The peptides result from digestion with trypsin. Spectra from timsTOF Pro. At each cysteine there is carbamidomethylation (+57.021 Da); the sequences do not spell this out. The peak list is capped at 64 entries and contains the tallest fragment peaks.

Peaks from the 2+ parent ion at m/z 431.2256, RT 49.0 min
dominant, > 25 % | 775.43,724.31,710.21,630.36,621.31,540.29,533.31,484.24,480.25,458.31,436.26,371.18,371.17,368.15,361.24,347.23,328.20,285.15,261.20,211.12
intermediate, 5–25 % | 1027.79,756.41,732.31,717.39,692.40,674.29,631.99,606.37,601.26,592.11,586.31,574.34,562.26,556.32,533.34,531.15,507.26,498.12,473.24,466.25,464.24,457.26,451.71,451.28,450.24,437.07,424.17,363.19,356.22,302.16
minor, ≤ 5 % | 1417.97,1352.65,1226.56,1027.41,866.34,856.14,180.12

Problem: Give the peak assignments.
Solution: y(3)+ = 347.23, y(4)+ = 533.31, y(5)+ = 630.36, y(6)+ = 717.39, y(7)-H2O+ = 756.41

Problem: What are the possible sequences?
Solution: SGSPWSIK
Assignment confidence: 0.99
Other candidates: n/a

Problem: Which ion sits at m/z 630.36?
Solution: It is y(5)+ at m/z 630.36: the last 5 residues (PWSIK), charge 1+.